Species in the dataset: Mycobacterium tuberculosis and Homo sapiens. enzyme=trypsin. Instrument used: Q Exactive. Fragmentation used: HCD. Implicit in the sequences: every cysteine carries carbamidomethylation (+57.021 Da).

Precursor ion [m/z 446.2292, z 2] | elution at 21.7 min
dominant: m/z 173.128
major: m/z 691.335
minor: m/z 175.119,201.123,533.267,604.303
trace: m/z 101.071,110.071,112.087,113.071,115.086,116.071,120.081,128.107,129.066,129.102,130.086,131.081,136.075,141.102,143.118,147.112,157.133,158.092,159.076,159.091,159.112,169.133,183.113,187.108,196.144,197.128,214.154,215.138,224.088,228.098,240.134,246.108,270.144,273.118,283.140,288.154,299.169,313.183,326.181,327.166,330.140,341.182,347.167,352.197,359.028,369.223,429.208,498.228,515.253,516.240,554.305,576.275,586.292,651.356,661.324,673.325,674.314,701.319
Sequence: SLSASVGDR
Reliability: 99%
Next best: none close
Precursor mass error: -2.1 ppm
Explained intensity: 78%
Bond coverage: 5 of 8
Interpreted peaks: imm(R-NH3) = 112.087 | int. SA-CO = 131.081 | y(1)-NH3 = 158.092 | int. SA = 159.076 | int. SV-CO = 159.112 | a(2) = 173.128 | y(1) = 175.119 | b(2)-H2O = 183.113 | int. SV = 187.108 | b(2) = 201.123 | int. SAS-H2O = 228.098 | int. SAS = 246.108 | b(3)-H2O = 270.144 | y(2)-NH3 = 273.118 | b(3) = 288.154 | y(3)-NH3 = 330.140 | b(4)-H2O = 341.182 | y(3) = 347.167 | y(4)-NH3 = 429.208 | y(5)-H2O = 515.253 | y(5)-NH3 = 516.240 | y(5) = 533.267 | y(6)-H2O = 586.292 | y(6) = 604.303 | y(7)-H2O = 673.325 | y(7)-NH3 = 674.314 | y(7) = 691.335